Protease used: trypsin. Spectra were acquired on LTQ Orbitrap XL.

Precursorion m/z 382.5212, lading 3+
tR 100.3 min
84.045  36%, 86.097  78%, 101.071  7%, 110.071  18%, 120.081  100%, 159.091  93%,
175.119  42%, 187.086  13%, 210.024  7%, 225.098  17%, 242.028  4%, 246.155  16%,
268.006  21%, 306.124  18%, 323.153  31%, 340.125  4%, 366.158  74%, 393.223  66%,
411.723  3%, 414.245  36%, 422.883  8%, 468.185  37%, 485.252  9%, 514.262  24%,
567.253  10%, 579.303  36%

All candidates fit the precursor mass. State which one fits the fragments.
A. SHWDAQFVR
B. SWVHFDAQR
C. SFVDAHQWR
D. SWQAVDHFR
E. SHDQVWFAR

E (SHDQVWFAR). Number of matched b and y ions: 2 for A, 1 for B, 1 for C, 1 for D and 8 for E.

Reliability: very high
Matched peaks:
mz,ion
84.045,imm Q-NH3
101.071,imm Q
110.071,imm H
120.081,imm F
159.091,imm W
175.119,y1
225.098,b2
246.155,y2
340.125,b3
393.223,y3
468.185,b4
567.253,b5
579.303,y4